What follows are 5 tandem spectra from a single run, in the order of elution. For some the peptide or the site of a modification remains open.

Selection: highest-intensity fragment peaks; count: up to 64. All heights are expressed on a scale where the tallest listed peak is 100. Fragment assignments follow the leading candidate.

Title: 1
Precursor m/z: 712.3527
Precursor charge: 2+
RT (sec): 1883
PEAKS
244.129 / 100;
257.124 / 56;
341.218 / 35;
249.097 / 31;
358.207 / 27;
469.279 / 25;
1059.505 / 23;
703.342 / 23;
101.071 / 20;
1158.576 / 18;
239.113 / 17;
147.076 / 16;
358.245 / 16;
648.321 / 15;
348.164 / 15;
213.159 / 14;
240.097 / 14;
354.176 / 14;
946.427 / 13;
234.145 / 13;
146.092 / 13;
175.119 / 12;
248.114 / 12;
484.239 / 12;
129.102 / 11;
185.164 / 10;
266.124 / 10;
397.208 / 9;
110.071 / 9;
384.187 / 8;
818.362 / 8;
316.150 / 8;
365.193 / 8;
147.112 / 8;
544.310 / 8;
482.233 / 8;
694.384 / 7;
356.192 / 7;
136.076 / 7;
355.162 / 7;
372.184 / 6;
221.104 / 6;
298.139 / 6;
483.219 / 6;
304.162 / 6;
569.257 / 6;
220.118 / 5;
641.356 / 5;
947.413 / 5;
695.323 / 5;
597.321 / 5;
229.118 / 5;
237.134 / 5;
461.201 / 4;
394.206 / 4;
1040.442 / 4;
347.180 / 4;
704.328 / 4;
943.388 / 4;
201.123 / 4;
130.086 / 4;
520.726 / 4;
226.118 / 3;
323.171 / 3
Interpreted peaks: 175.119 -> y(1)+ +R; 304.162 -> y(2)+ +E; 818.362 -> y(6)+; 946.427 -> y(7)+ +Q; 1059.505 -> y(8)+ +L; 1158.576 -> y(9)+ +V; 648.321 -> y(10)++ +H; 266.124 -> b(2)+ +QH; 365.193 -> b(3)+ +V; 248.114 -> b(2)-H2O+; 249.097 -> b(2)-NH3+; 347.180 -> b(3)-H2O+; 348.164 -> b(3)-NH3+; 101.071 -> a(1)+; 703.342 -> parent-H2O++; 341.218 -> int VLQ; 469.279 -> int VLQQ; 110.071 -> imm(H)
ID: QHVLQQQ(deam)QEER (prob. 0.35); alternatively QHVLQQ(deam)QQEER (prob. 0.35); alternatively QHVLQQQQ(deam)EER (prob. 0.25)
Localization is not certain.
Protein's organism: Mus musculus

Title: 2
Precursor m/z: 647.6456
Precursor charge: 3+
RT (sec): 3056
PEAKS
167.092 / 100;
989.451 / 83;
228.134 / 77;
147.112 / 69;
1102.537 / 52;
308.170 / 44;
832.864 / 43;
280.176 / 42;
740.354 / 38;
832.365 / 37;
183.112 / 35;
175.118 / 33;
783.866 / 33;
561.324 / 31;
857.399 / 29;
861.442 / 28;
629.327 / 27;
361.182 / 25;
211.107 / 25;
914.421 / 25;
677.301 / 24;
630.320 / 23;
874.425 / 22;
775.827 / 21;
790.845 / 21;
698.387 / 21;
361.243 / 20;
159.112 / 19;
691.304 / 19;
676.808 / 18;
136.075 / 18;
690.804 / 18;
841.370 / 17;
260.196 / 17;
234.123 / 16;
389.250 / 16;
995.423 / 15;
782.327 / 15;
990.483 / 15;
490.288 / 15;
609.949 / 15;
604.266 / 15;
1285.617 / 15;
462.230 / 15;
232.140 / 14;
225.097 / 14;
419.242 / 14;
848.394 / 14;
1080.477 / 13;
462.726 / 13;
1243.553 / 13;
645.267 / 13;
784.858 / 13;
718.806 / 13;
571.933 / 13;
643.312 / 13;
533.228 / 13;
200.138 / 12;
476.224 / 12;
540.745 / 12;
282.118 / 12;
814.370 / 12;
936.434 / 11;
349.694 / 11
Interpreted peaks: 147.112 -> y(1)+ +K; 260.196 -> y(2)+ +I; 361.243 -> y(3)+ +T; 490.288 -> y(4)+ +E; 561.324 -> y(5)+ +A; 698.387 -> y(6)+ +H; 349.694 -> y(6)++; 861.442 -> y(7)+ +Y; 990.483 -> y(8)+ +E; 1285.617 -> y(11)+ +GTH; 643.312 -> y(11)++; 740.354 -> y(12)++ +H(cam); 783.866 -> y(13)++ +S; 857.399 -> y(14)++ +F; 571.933 -> y(14)+++; 914.421 -> y(15)++ +N; 609.949 -> y(15)+++; 228.134 -> b(2)+ +LN; 462.230 -> b(4)+ +FS; 476.224 -> b(8)++; 1080.477 -> b(9)+ +E; 540.745 -> b(9)++; 1243.553 -> b(10)+ +Y; 690.804 -> b(11)++ +H; 790.845 -> b(13)++ +AE; 841.370 -> b(14)++ +T; 848.394 -> y(14)-H2O++; 211.107 -> b(2)-NH3+; 782.327 -> b(13)-NH3++; 832.365 -> b(14)-H2O++; 832.864 -> b(14)-NH3++; 200.138 -> a(2)+; 282.118 -> int SH(cam); 136.075 -> imm(Y); 691.304 -> b(11)++ isotope
ID: LNFSH(cam)GTHEYHAETIK (prob. 0.75)

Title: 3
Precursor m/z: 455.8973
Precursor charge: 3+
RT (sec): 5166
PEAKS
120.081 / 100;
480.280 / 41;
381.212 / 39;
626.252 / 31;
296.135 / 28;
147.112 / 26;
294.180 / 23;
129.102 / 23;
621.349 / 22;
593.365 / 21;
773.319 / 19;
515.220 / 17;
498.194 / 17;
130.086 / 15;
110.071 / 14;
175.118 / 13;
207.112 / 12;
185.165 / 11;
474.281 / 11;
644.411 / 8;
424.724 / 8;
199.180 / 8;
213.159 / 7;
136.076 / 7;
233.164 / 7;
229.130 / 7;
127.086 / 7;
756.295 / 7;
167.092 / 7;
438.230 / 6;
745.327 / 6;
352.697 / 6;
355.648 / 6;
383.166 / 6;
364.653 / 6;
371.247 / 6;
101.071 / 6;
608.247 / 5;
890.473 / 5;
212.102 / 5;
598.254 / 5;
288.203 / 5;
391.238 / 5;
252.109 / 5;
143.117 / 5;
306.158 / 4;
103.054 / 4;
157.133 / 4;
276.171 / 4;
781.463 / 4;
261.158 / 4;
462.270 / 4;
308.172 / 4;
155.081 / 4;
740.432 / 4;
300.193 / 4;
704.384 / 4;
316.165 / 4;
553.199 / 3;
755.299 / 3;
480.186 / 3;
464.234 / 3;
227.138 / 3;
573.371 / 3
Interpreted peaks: 147.112 -> y(1)+ +K; 294.180 -> y(2)+ +F; 381.212 -> y(3)+ +S; 480.280 -> y(4)+ +V; 593.365 -> y(5)+ +L; 740.432 -> y(6)+ +F; 296.135 -> b(2)+ +(cam)-TH; 383.166 -> b(3)+ +S; 498.194 -> b(4)+ +D; 626.252 -> b(5)+ +Q; 773.319 -> b(6)+ +F; 129.102 -> y(1)-H2O+; 130.086 -> y(1)-NH3+; 276.171 -> y(2)-H2O+; 462.270 -> y(4)-H2O+; 480.186 -> b(4)-H2O+; 608.247 -> b(5)-H2O+; 756.295 -> b(6)-NH3+; 598.254 -> a(5)+; 745.327 -> a(6)+; 185.165 -> int LV-CO; 213.159 -> int LV; 233.164 -> int FL-CO; 261.158 -> int FL; 300.193 -> int LVS; 101.071 -> imm(Q); 110.071 -> imm(H); 120.081 -> imm(F)
ID: (cam)-THSDQFLVSFK (prob. 0.60); alternatively TH(cam)SDQFLVSFK (prob. 0.15)
Localization is not certain.

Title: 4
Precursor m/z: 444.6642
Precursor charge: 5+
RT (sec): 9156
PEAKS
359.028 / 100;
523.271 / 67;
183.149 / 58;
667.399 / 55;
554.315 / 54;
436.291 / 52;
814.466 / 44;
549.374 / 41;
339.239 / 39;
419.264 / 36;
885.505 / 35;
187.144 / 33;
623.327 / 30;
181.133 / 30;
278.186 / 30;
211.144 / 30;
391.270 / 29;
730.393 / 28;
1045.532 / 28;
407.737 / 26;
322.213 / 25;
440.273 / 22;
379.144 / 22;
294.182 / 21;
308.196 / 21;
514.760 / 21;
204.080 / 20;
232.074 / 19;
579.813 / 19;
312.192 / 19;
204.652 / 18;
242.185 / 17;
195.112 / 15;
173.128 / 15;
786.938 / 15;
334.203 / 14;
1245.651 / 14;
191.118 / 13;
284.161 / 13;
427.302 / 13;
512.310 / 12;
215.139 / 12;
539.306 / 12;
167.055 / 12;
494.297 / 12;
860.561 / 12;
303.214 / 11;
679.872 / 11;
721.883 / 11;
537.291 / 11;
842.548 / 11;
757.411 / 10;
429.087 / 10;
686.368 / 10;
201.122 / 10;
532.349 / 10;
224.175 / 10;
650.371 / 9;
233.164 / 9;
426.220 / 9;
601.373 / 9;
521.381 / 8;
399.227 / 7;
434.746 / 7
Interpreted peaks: 303.214 -> y(2)+ +RK; 440.273 -> y(3)+ +H; 554.315 -> y(4)+ +N; 667.399 -> y(5)+ +L; 334.203 -> y(5)++; 814.466 -> y(6)+ +F; 407.737 -> y(6)++; 885.505 -> y(7)+ +A; 1045.532 -> y(8)+ +C(cam); 523.271 -> y(8)++; 579.813 -> y(9)++ +L; 1245.651 -> y(10)+ +S; 623.327 -> y(10)++; 679.872 -> y(11)++ +L; 730.393 -> y(12)++ +T; 786.938 -> y(13)++ +L; 242.185 -> b(2)+ +KL; 339.239 -> b(3)+ +P; 436.291 -> b(4)+ +P; 549.374 -> b(5)+ +L; 860.561 -> b(8)+ +PLT; 537.291 -> y(4)-NH3+; 650.371 -> y(5)-NH3+; 399.227 -> y(6)-NH3++; 434.746 -> y(7)-NH3++; 514.760 -> y(8)-NH3++; 721.883 -> y(12)-NH3++; 224.175 -> b(2)-H2O+; 322.213 -> b(3)-NH3+; 419.264 -> b(4)-NH3+; 532.349 -> b(5)-NH3+; 842.548 -> b(8)-H2O+; 521.381 -> a(5)+; 173.128 -> int LS-CO; 183.149 -> int LP-CO; 187.144 -> int LT-CO; 195.112 -> int PP; 201.122 -> int LS; 204.080 -> int C(cam)A-CO; 211.144 -> int LP; 215.139 -> int LT; 232.074 -> int C(cam)A; 294.182 -> int PLT-H2O; 308.196 -> int LPP; 312.192 -> int PLT; 379.144 -> int C(cam)AF; 512.310 -> int PLTLS
ID: KLPPLPLTLSLC(cam)AFLNHRK picked at isotope +1 (prob. 0.99)
Modifications: carbamidomethylation on C12 | Protein's organism: Mus musculus

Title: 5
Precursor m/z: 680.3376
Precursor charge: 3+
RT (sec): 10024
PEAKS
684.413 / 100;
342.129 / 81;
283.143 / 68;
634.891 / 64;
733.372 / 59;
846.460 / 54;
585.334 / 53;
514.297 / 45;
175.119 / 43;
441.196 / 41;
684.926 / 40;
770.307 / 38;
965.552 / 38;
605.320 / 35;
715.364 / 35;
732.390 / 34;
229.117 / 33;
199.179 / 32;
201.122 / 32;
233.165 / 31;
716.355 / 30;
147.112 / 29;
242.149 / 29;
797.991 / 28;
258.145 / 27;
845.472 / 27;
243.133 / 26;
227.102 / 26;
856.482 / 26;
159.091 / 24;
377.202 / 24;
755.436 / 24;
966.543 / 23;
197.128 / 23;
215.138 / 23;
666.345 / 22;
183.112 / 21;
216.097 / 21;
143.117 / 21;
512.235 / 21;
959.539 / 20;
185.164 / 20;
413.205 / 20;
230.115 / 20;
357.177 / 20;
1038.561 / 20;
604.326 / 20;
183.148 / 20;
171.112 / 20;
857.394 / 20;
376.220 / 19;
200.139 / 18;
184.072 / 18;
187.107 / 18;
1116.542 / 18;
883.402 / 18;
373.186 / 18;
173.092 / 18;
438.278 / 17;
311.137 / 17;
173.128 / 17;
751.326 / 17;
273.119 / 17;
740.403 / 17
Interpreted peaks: 147.112 -> y(1)+ +K; 377.202 -> y(3)+ +TQ(deam); 605.320 -> y(5)+ +DI; 733.372 -> y(6)+ +Q; 846.460 -> y(7)+ +I; 959.539 -> y(8)+ +L; 311.137 -> b(2)+ +FY; 751.326 -> b(6)+; 258.145 -> y(2)-H2O+; 715.364 -> y(6)-H2O+; 716.355 -> y(6)-NH3+; 283.143 -> a(2)+; 342.129 -> int PED; 357.177 -> int IQD; 441.196 -> int PEDV; 512.235 -> int PEDVA
ID: FYPEDVAEELIQDITQ(deam)K (prob. 0.80); alternatively FYPEDVAEELIQ(deam)DITQK (prob. 0.15)
Localization is not certain.
Protein's organism: Mus musculus

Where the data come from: Organism: Mus musculus. Sample details: genotype: wild type. Protease used: trypsin. Acquisition: HCD on Q Exactive Plus.